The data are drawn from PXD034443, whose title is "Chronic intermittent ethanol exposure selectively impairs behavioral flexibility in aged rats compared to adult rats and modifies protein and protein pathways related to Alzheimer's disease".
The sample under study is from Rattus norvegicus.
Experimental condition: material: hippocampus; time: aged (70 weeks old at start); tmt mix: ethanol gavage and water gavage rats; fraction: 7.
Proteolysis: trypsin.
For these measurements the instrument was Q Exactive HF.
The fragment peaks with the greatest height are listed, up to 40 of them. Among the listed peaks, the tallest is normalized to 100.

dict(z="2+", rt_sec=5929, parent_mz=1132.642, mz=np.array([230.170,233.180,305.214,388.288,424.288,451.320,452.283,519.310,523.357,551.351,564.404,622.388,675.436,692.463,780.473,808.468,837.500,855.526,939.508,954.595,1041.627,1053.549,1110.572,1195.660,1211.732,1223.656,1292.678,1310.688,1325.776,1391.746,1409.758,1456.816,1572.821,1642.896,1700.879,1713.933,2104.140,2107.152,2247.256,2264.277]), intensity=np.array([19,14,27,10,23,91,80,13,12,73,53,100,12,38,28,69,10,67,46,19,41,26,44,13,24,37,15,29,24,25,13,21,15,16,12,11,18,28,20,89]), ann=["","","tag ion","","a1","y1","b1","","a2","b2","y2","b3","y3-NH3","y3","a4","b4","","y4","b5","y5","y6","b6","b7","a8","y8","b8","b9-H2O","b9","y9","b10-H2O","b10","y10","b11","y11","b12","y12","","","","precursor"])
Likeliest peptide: (tmtpro)-FVAWMNGLSVYQIK(tmtpro) (prob. 99%)
PTMs: a TMTpro tag on the N-terminus and a TMTpro tag on K14; Elemental formula: C95[13C]14H168N20[15N]4O25S; Calculated mass: 2263.2684 Da; Explained intensity: 90%; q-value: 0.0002; Observed mass: 2263.269 Da; Order not fixed by the main ion series: none